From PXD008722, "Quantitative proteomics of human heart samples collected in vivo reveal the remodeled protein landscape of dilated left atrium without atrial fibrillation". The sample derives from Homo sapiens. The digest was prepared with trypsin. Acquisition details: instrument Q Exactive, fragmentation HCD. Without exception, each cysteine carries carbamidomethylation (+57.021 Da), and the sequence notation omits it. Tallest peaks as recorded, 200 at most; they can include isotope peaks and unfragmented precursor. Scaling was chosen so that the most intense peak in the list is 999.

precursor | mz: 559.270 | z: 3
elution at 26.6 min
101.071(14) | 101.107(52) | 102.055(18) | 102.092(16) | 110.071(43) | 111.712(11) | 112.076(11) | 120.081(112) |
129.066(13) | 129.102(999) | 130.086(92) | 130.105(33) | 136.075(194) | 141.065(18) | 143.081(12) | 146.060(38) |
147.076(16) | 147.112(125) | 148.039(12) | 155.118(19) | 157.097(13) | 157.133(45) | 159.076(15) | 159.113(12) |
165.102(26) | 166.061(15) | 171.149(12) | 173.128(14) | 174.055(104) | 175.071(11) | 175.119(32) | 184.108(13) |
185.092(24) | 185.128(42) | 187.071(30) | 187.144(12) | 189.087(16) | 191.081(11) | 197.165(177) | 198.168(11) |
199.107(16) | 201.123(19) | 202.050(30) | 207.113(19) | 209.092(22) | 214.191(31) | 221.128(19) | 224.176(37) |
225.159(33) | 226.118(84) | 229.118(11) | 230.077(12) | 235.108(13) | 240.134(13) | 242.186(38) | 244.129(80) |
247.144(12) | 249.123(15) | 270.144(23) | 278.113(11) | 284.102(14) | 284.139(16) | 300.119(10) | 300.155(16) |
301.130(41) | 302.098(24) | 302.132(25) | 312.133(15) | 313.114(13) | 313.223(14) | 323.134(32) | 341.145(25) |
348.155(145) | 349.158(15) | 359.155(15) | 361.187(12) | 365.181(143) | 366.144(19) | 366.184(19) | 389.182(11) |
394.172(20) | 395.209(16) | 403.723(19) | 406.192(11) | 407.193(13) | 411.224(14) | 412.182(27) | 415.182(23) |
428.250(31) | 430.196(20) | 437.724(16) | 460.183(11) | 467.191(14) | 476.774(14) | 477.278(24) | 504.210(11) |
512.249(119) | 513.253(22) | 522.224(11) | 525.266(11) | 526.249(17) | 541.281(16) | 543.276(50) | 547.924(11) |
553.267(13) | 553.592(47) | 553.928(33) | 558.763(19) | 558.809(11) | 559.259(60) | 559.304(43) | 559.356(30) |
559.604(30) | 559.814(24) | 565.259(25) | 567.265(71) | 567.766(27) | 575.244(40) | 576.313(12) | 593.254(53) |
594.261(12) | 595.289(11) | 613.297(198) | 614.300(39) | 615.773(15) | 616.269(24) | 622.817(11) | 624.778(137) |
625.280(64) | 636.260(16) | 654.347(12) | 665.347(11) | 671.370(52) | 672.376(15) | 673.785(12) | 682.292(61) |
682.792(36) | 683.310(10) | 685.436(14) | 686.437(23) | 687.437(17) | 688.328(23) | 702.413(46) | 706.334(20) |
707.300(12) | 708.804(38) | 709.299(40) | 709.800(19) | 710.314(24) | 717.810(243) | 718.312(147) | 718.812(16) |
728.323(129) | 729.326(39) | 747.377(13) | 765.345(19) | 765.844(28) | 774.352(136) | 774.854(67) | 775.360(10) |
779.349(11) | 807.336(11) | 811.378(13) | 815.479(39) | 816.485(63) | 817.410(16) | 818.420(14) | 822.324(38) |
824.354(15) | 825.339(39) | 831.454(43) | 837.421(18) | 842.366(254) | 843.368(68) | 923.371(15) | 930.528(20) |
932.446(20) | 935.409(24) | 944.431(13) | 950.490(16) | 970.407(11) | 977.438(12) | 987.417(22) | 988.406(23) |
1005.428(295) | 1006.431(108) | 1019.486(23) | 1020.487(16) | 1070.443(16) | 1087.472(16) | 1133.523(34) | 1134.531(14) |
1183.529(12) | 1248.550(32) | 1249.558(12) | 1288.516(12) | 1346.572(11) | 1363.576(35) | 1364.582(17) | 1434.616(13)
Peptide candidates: {"KIADDKYNDTFW(diox)K": 0.90}
PTMs: dioxidation on W12
Monoisotopic mass: 1674.7890 Da
Explained intensity: 69%
Backbone bonds with an ion: 12 of 12
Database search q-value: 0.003
Observed mass: 1674.788 Da
Peak labels: 101.107 = a1+, 120.081 = imm. F, 129.102 = y1-H2O+, 130.086 = y1-NH3+, 130.105 = y1-H2O+ iso1, 136.075 = imm. Y, 147.112 = y1+, 157.133 = int(IA-CO), 159.076 = int(AD-CO), 185.128 = int(IA), 187.071 = int(AD), 214.191 = a2+, 221.128 = int(TF-CO), 224.176 = b2-H2O+, 225.159 = b2-NH3+, 230.077 = int(ND), 242.186 = b2+, 244.129 = int(DK), 249.123 = int(TF), 278.113 = int(YN), 300.155 = int(IAD), 302.098 = int(ADD), 313.223 = b3+, 348.155 = y2-NH3+, 349.158 = y2-NH3+ iso1, 359.155 = int(DDK), 365.181 = y2+, 366.144 = int(FW(diox)), 366.184 = y2+ iso1, 407.193 = int(DKY), 411.224 = b4-NH3+, 415.182 = int(IADD), 428.250 = b4+, 467.191 = int(TFW(diox)), 512.249 = y3+, 513.253 = y3+ iso1, 525.266 = b5-H2O+, 526.249 = b5-NH3+, 543.276 = b5+, 553.267 = precursor-H2O+++, 553.592 = precursor-NH3+++, 553.928 = precursor-NH3+++ iso1, 567.265 = y8++, 567.766 = y8++ iso1, 595.289 = y4-H2O+, 613.297 = y4+, 614.300 = y4+ iso1, 615.773 = y9-H2O++, 616.269 = y9-NH3++, 624.778 = y9++, 625.280 = y9++ iso1, 654.347 = b6-NH3+, 671.370 = b6+, 672.376 = b6+ iso1, 673.785 = y10-NH3++, 682.292 = y10++, 682.792 = y10++ iso1, 708.804 = y11-H2O++, 709.299 = y11-NH3++, 709.800 = y11-NH3++ iso1, 710.314 = y5-H2O+, 717.810 = y11++, 718.312 = y11++ iso1, 718.812 = y11++ iso2, 728.323 = y5+, 729.326 = y5+ iso1, 765.345 = b12++, 765.844 = y12-NH3++, 774.352 = y12++, 774.854 = y12++ iso1, 775.360 = y12++ iso2, 817.410 = b7-NH3+, 818.420 = b7-NH3+ iso1, 824.354 = y6-H2O+, 825.339 = y6-NH3+, 842.366 = y6+, 843.368 = y6+ iso1, 987.417 = y7-H2O+, 988.406 = y7-NH3+, 1005.428 = y7+, 1006.431 = y7+ iso1, 1133.523 = y8+, 1134.531 = y8+ iso1, 1248.550 = y9+, 1249.558 = y9+ iso1, 1363.576 = y10+, 1364.582 = y10+ iso1, 1434.616 = y11+